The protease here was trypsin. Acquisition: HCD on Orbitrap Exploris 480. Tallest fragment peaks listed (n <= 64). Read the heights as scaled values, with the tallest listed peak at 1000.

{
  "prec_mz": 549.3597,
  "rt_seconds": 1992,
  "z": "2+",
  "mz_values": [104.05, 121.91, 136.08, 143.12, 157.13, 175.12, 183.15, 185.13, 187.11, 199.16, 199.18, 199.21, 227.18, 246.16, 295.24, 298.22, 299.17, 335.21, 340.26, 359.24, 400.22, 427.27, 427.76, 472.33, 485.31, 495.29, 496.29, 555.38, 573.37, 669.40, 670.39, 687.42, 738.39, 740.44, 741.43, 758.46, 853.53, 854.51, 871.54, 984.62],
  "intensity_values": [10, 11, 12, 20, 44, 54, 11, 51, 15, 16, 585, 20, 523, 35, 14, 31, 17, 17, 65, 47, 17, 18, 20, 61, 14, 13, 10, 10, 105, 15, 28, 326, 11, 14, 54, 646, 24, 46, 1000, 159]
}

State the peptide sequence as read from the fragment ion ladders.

Precursor m/z 549.3597 at 2+ works out to 1096.705 Da neutral mass.

The y ions, taken from the C-terminus, build up from water plus a proton (19.018):
y1 175.12: +156.10 = R
y2 246.16: +71.04 = A
y3 359.24: +113.08 = L/I
y4 472.33: +113.09 = L/I
y5 573.37: +101.04 = T
y6 687.42: +114.05 = N
y7 758.46: +71.04 = A
y8 871.54: +113.08 = L/I
y9 984.62: +113.08 = L/I
MH+ - last y ion: 113.09 = L/I

b-ion series, N-terminus onward, starting at 1.007 (a proton):
b2 227.18: +226.17 = a gap consistent with L/I + L/I
b3 340.26: +113.08 = L/I

This spectrum was matched to ILLANTLLAR, which has a computed mass of 1096.697 Da. Telling L from I takes more than these masses.

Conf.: 0.99
Matched peaks: y8 at 871.54; y7 at 758.46; a2 at 199.18; b2 at 227.18; y6 at 687.42; y9 at 984.62; y5 at 573.37; b3 at 340.26; y4 at 472.33; y7-17 at 741.43; y1 at 175.12; int LA at 185.13; y3 at 359.24; y8-17 at 854.51; int LA-28 at 157.13; y2 at 246.16; int LLA at 298.22; y6-17 at 670.39; y8-18 at 853.53; y8-17^2+ at 427.76; y8-18^2+ at 427.27; int LAN at 299.17; int LANT at 400.22; y6-18^2+ at 335.21; y7-18 at 740.44